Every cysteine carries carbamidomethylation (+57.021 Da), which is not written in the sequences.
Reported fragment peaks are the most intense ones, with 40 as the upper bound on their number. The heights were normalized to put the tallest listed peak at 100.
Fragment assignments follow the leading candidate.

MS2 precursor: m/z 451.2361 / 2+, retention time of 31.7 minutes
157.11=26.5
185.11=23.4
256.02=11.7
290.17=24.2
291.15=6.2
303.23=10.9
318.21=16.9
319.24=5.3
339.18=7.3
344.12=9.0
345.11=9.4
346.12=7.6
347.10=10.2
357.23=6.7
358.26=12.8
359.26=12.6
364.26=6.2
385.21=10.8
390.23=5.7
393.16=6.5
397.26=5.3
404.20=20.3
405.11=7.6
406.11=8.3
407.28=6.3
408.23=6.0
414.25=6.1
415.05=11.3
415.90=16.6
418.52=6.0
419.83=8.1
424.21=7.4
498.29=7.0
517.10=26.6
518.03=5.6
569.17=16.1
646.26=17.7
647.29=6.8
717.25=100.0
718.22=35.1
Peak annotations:
ion	m/z
y6	717.25
y6+i	718.22
y4	517.10
a2 or y1-H2O	157.11
y2	290.17
b2	185.11
y3	404.20
y5	646.26
y7(2+)	415.90
b3	256.02
b4	385.21
y3+i	405.11
b5	498.29
y5+i	647.29
a4	357.23
y4+i	518.03
Sequence: AIAELNDR [99%]
PTMs: none
Formula: C37H64N12O14
Calculated mass: 900.4665 Da
Precursor error: -9.8 ppm
Bonds covered: 6 of 7
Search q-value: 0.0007
Protein: 1-acyl-sn-glycerol-3-phosphate acyltransferase (PP_0058, Q88RS1)
Location: 227-234
Neutral mass: 900.458 Da
Order not fixed by the main ion series: D7-R8

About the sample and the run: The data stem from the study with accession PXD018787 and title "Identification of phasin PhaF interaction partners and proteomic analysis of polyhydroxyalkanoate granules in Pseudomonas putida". The sample was prepared from Pseudomonas putida KT2440. Sample conditions: strain: KT2440; material: PHA granules; medium: M63 nitrogen-limited minimal medium with 15 mM sodium octanoate; time: 24 hours; extract: glycerol gradient granule isolation. The digesting enzyme was trypsin. Spectra from LTQ Orbitrap Velos, fragmentation method CID. Fragment masses are of low resolution, good to about 0.5 m/z.